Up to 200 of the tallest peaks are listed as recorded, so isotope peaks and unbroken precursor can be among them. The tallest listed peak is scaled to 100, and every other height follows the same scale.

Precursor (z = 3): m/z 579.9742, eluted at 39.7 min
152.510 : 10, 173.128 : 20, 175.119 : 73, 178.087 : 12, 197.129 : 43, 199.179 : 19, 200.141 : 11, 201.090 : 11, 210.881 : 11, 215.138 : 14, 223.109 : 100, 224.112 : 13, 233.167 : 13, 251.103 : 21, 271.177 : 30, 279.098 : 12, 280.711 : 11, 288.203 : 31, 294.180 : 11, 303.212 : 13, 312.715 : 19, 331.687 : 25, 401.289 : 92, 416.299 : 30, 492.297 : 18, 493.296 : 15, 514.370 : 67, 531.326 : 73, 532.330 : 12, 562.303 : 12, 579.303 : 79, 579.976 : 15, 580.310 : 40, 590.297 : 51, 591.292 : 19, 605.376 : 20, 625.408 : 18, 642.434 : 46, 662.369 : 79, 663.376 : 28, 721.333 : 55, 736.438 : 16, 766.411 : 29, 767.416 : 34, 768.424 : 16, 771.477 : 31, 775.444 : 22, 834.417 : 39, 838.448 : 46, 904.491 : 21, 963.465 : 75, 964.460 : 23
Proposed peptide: (-17.03)-QIDLHMIEIMDIKR (0.99)
Chemical formula: C76H128N20O22S2
Calculated mass: 1736.8953 Da
Mass error: +3.1 ppm
Share of listed intensity explained: 43%
Backbone bonds with an ion: 9 of 13
Assignments: 175.119 y1, 303.212 y2, 416.299 y3, 531.326 y4, 662.369 y5, 331.687 y5²⁺, 775.444 y6, 904.491 y7, 590.297 b5, 721.333 b6, 834.417 b7, 963.465 b8, 200.141 y3-NH3²⁺, 197.129 a2, 562.303 a5, 579.976 precursor³⁺, 532.330 y4 iso1, 663.376 y5 iso1, 964.460 b8 iso1

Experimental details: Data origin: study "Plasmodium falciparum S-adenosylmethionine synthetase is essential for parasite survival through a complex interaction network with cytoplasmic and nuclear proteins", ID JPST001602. Sample conditions: organism: Plasmodium falciparum; strain: NF54; extract: streptavidin pull-down of biotinylated proteins; method: nanoLC-MS/MS Orbitrap Exploris 480 DDA positive mode. The protease used was trypsin. Which fragmentation method? HCD.